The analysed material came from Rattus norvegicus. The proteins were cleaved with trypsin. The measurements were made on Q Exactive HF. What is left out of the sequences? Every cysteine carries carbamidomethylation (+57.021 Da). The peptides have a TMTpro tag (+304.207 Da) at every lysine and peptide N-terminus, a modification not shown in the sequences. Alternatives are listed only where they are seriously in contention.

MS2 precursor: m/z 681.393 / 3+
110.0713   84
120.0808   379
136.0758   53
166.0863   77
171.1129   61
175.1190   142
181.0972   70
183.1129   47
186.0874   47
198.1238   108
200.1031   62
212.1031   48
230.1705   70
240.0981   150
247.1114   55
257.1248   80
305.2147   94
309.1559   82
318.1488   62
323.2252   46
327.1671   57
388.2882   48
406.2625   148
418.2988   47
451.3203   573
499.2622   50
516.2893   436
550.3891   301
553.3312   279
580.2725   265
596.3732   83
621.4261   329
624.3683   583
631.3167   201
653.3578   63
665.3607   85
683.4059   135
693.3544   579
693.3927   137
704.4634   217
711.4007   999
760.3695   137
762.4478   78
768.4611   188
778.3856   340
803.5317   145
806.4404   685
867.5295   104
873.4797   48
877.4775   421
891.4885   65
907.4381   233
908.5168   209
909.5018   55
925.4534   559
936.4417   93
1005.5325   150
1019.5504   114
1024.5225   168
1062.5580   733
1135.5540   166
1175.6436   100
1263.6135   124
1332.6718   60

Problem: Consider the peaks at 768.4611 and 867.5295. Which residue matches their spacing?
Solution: Gap: 99.0684 | Match: valine (V) | Residue mass: 99.0684

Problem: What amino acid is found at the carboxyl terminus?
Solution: K, lysine.

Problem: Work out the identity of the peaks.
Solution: 451.3203 = y(1)+ +K, 550.3891 = y(2)+ +V, 621.4261 = y(3)+ +A, 768.4611 = y(4)+ +M[Oxidation], 867.5295 = y(5)+ +V, 580.2725 = b(2)+ +CD, 693.3544 = b(3)+ +I, 806.4404 = b(4)+ +I, 877.4775 = b(5)+ +A, 1005.5325 = b(6)+ +Q, 1062.5580 = b(7)+ +G, 1175.6436 = b(8)+ +I, 704.4634 = y(4)-CH4SO+, 803.5317 = y(5)-CH4SO+, 665.3607 = a(3)+, 257.1248 = int(AQG), 318.1488 = int(VM[Oxidation]A), 305.2147 = tag ion

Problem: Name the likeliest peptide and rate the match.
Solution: CDIIAQGIVM[Oxidation]AVK
How sure: near certain, 99%

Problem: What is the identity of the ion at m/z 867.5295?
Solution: m/z 867.5295 is identified as y(5)+, representing the last 5 residues (VMAVK), charge 1+.

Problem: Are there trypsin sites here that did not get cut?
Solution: No missed sites.